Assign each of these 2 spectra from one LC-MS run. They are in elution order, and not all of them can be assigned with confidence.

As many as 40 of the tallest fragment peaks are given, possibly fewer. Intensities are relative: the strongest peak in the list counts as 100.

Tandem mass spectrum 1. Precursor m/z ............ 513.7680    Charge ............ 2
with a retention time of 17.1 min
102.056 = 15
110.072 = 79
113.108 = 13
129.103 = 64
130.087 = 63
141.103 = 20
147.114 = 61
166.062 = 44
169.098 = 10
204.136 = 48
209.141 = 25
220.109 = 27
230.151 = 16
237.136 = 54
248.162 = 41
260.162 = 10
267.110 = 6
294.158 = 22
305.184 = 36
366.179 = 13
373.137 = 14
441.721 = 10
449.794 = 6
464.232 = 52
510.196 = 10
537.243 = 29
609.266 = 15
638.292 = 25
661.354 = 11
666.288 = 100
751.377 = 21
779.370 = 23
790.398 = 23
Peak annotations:
- y1, 147.114
- y2, 248.162
- y5, 661.354
- y6, 790.398
- y7^2, 464.232
- b2, 237.136
- b3, 366.179
- b5, 666.288
- b6, 779.370
- y1-H2O, 129.103
- y1-NH3, 130.087
- y2-H2O, 230.151
- a2, 209.141
- a5, 638.292
- a6, 751.377
- int HE, 267.110
- imm E, 102.056
- imm H, 110.072
Peptide: VHENE[Carbamidomethyl]ITK [medium]

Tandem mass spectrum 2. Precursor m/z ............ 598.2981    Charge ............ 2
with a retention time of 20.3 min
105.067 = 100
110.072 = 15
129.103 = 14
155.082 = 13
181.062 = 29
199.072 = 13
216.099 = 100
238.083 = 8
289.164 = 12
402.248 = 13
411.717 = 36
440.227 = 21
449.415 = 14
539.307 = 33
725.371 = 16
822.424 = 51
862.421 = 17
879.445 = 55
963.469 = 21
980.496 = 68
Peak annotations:
- y2, 289.164
- y3, 402.248
- y4, 539.307
- y6, 725.371
- y7, 822.424
- y7^2, 411.717
- y8, 879.445
- y8^2, 440.227
- y9, 980.496
- b2, 216.099
- y8-NH3, 862.421
- y9-NH3, 963.469
- b2-NH3, 199.072
- int GP, 155.082
- imm H, 110.072
Peptide: SQTGPGEHLRN [high]

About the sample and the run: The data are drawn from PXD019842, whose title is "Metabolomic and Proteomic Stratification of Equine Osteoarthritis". The sample comes from Equus caballus. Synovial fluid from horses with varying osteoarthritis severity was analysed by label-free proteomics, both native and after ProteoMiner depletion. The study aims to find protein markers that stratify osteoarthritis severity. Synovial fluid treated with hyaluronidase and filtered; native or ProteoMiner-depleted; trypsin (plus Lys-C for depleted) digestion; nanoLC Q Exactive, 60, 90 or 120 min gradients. Proteolysis was carried out with trypsin. Acquisition was done on Q Exactive.